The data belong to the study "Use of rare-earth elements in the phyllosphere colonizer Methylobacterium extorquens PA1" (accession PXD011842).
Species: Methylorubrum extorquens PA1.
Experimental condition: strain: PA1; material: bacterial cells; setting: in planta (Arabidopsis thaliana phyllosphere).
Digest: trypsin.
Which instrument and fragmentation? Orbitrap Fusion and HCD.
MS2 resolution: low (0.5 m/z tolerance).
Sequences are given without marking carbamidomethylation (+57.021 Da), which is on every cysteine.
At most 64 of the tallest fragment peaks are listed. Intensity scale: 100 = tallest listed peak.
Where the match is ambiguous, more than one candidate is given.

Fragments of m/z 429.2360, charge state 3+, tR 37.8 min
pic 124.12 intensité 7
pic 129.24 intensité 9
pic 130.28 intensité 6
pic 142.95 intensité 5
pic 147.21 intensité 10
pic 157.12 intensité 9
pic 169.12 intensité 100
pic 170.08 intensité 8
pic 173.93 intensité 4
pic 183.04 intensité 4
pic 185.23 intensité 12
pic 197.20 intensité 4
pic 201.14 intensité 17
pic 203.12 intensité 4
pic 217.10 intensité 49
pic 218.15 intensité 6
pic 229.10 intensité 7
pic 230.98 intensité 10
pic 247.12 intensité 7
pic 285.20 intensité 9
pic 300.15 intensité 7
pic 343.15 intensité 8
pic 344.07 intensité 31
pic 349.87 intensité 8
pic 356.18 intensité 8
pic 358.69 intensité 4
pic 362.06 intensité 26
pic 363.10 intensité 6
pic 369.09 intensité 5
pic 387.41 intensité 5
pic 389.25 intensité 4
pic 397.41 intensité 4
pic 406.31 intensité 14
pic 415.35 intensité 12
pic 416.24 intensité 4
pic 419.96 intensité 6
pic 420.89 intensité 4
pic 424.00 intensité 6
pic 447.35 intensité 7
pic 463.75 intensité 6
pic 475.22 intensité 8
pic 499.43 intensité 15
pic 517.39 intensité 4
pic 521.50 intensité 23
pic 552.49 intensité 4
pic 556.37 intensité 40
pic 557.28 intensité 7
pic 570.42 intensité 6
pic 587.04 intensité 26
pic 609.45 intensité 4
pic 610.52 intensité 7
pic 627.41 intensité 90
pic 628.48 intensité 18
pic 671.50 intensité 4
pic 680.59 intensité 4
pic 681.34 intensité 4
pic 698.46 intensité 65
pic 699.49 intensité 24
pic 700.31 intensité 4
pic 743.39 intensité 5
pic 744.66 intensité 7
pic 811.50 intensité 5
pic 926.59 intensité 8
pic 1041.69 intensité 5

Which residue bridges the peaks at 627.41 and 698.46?
The interval measures 71.05 and matches alanine (A), residue mass 71.04.

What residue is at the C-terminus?
K, lysine.

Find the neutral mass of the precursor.
Computed: 1284.686 Da. Method: (m/z − 1.00728) × 3.

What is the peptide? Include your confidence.
LMDDLAAGRPVK
Probability correct: 99%

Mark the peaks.
147.21 -> y_1, 499.43 -> y_4, 556.37 -> y_5, 627.41 -> y_6, 698.46 -> y_7, 349.87 -> y_7^2, 811.50 -> y_8, 406.31 -> y_8^2, 926.59 -> y_9, 1041.69 -> y_10, 521.50 -> y_10^2, 587.04 -> y_11^2, 475.22 -> b_4, 217.10 -> a_2, 343.15 -> y_3 or b_3-NH3, 557.28 -> y_5 iso1, 628.48 -> y_6 iso1, 699.49 -> y_7 iso1

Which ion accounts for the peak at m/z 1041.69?
m/z 1041.69, ion y_10, the last 10 residues (DDLAAGRPVK), charge 1+.

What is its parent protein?
NADH-quinone oxidoreductase subunit NuoE (nuoE, A0AAX3WI28), residues 167 to 178.

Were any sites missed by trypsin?
The peptide contains none.